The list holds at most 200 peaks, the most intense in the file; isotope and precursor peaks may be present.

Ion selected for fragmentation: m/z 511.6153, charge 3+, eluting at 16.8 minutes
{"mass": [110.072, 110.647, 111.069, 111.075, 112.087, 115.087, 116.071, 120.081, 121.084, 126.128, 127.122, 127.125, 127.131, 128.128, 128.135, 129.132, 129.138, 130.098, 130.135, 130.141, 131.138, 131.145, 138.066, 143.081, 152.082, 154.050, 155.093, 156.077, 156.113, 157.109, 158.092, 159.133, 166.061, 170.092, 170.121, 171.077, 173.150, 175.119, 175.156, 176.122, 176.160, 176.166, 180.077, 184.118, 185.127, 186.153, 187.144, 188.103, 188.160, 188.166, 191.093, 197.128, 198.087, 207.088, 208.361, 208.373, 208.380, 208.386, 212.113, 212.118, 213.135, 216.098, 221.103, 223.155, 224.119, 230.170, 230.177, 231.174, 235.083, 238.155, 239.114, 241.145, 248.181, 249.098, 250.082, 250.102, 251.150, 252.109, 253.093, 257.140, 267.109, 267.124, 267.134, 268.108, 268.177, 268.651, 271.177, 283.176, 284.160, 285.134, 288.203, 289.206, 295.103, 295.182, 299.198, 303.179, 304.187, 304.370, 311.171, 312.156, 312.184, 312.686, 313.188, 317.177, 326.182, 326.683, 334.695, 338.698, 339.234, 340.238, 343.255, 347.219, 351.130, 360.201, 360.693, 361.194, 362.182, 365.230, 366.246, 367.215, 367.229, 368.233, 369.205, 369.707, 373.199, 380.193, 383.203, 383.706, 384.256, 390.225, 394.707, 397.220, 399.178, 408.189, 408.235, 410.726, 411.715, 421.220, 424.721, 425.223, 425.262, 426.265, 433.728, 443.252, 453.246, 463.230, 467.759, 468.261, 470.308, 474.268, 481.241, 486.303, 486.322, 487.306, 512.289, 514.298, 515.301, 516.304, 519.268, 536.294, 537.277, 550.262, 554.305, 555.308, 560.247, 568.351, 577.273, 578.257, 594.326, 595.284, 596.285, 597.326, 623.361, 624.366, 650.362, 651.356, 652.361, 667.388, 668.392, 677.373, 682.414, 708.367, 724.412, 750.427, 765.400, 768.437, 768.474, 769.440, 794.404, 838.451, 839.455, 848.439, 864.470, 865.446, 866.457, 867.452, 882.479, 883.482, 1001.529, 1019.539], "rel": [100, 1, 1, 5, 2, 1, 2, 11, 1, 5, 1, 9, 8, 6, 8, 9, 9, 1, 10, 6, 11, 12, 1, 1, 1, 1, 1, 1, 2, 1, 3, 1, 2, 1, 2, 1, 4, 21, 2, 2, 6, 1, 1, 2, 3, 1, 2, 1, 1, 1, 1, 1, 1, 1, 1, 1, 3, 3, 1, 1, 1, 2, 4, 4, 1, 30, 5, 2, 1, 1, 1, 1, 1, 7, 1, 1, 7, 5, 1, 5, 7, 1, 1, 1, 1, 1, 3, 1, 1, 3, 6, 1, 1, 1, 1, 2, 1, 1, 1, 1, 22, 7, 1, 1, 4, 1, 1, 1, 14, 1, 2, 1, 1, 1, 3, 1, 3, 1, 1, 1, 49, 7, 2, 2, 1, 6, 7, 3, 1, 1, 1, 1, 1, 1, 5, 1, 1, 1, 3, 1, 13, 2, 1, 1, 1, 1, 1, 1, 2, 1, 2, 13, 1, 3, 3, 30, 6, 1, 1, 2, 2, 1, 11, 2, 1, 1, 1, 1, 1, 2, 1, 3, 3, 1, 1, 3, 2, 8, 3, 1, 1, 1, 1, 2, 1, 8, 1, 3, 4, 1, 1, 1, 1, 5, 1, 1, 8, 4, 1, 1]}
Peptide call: [TMT6plex]-HFHNTLEHLR
P(correct): 0.99
Mods: a TMT 6/10/11-plex tag on the N-terminus; Chemical formula: C66[13C]4H106N21[15N]O17; Calculated monoisotopic mass: 1531.8211 Da; Precursor error: +1.9 ppm; Intensity explained: 77%; Cleavages seen: 9 of 9; Protein match: Vacuolar protein sorting-associated protein 35 (VPS35, Q96QK1); Location: 769-778
Marked peaks:
y1: 175.119
y2: 288.203
y3: 425.262
y3^2: 213.135
y4: 554.305
y5: 667.388
y6: 768.437
y7: 882.479
y8: 1019.539
b1: 367.229
b1^2: 184.118
b2: 514.298
b3: 651.356
b3^2: 326.182
b4: 765.400
b4^2: 383.203
b5^2: 433.728
y1-H2O: 157.109
y1-NH3: 158.092
y2-NH3: 271.177
y3-NH3: 408.235
y4-H2O: 536.294
y4-NH3: 537.277
y4-H2O^2: 268.651
y5-NH3: 650.362
y6-H2O: 750.427
y7-H2O: 864.470
y7-NH3: 865.446
y8-H2O: 1001.529
b3-H2O^2: 317.177
b5-H2O: 848.439
b5-H2O^2: 424.721
a1: 339.234
a2: 486.303
a3: 623.361
int NT-CO: 188.103
int NT-H2O: 198.087
int NT: 216.098
int HL-CO: 223.155
int EH-CO: 239.114
int EH-H2O: 249.098
int HL: 251.150
int HN: 252.109
int FH-CO: 257.140
int EH: 267.109
int FH: 285.134
int LEH-H2O: 362.182
int LEH: 380.193
int FHN: 399.178
int TLEH: 481.241
Imm-H: 110.072
Imm-R-NH3: 112.087
Imm-F: 120.081
intact tag: 230.170
reporter ion: 126.128
reporter ion: 127.122
reporter ion: 127.125
reporter ion: 127.131
reporter ion: 128.128
reporter ion: 128.135
reporter ion: 129.132
reporter ion: 129.138
reporter ion: 130.135
reporter ion: 130.141
reporter ion: 131.138
reporter ion: 131.145
Imm-H isotope: 111.075
Imm-F isotope: 121.084
y1 isotope: 176.122
intact tag isotope: 231.174
int EH-H2O isotope: 250.102
y2 isotope: 289.206
b3^2 isotope: 326.683
a1 isotope: 340.238
b1 isotope: 368.233
b4^2 isotope: 383.706
b5-H2O^2 isotope: 425.223
y3 isotope: 426.265
a2 isotope: 487.306
b2 isotope: 515.301
b2 2nd isotope: 516.304
y4 isotope: 555.308
a3 isotope: 624.366
b3 isotope: 652.361
y5 isotope: 668.392
y6 isotope: 769.440
y7 isotope: 883.482

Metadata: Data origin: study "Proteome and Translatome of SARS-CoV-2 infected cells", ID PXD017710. Sample origin: Homo sapiens. Sample conditions: run type: fraction series; material: cells; fraction: 7. The protease here was trypsin. Acquisition details: instrument Q Exactive HF, fragmentation HCD.